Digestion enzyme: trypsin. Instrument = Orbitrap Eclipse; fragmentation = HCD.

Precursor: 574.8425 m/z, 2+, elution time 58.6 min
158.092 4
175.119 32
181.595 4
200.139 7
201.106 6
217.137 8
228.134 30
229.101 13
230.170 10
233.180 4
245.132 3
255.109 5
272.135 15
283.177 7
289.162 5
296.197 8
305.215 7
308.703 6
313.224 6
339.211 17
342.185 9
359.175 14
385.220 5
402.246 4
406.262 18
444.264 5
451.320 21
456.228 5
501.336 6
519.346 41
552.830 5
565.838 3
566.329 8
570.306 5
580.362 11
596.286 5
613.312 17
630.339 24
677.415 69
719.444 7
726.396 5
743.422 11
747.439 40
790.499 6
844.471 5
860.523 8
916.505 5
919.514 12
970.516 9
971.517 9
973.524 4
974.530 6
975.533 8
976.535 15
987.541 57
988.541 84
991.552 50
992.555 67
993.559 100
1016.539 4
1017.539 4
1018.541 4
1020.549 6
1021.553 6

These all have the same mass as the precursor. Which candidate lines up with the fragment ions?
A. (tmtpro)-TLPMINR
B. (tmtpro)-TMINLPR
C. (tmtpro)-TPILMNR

The answer is A. Matched b and y ions: 9 for A, 4 for B and 6 for C.

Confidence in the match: 99%
Annotated peaks: 158.09: y1-17; 175.12: y1; 272.14: y2-17; 289.16: y2; 305.22: tag ion; 342.19: int. LPM; 359.18: int. MIN; 385.22: y3-17; 402.25: y3; 406.26: b1; 456.23: int. PMIN; 501.34: b2-18; 519.35: b2; 565.84: p-18^2; 566.33: p-17^2; 613.31: y5-17; 630.34: y5; 719.44: a4; 726.40: y6-17; 743.42: y6; 747.44: b4; 860.52: b5